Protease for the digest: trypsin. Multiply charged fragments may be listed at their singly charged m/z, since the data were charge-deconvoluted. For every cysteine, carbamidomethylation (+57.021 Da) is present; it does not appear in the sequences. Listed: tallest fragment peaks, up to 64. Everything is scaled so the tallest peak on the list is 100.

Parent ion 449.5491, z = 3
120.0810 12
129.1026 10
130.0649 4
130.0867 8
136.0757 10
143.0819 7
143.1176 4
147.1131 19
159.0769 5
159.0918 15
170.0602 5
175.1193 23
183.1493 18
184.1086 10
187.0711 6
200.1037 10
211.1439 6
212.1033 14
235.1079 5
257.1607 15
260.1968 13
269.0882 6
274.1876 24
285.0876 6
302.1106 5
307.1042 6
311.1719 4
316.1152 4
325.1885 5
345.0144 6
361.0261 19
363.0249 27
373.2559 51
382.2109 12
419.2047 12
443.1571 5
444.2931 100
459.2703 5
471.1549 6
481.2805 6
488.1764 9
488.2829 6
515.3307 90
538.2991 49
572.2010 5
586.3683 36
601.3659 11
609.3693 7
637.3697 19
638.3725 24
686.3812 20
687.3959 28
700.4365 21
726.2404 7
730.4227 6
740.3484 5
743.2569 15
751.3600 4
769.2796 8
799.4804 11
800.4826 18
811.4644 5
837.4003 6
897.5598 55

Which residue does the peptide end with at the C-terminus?
Arginine, i.e. R.

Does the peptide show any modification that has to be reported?
None to report.

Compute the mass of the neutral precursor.
(m/z − 1.00728) × 3 = 1345.625 Da.

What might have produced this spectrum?
WDGEEGSAAAVVR
Conf.: 99%

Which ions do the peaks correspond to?
175.1193 y1
274.1876 y2
373.2559 y3
444.2931 y4
515.3307 y5
586.3683 y6
730.4227 y8
302.1106 b2
488.1764 b4
257.1607 y2-NH3
743.2569 b7-H2O
316.1152 internal GEE
159.0918 immonium W